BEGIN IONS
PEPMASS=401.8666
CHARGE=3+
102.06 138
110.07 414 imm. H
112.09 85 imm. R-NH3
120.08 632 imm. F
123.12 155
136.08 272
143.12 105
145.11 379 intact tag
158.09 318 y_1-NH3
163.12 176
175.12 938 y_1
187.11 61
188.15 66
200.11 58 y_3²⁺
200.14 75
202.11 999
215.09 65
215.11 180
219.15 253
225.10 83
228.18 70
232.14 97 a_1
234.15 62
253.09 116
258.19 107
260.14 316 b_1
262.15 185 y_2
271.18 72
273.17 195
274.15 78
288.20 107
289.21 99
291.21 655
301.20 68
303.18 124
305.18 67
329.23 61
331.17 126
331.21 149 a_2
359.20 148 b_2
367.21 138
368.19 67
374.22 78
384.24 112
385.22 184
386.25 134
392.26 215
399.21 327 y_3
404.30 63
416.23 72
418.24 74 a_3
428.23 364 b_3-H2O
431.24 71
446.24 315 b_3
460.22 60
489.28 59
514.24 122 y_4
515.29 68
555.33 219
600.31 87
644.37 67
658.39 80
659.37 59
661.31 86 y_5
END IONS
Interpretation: (itraq4)-DVSPFDHSR
How sure: 99%
PTMs: an iTRAQ 4-plex tag on the N-terminus
Monoisotopic mass: 1202.5802 Da
Share of listed intensity explained: 44%
Measured neutral mass: 1202.578 Da

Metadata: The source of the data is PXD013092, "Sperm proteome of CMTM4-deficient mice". The sample originates from Mus musculus. Conditions of this sample: material: sperm; itraq mix: Cmtm4 knockout and wild type. Digestion protease: trypsin. Note that the instrument was Q Exactive.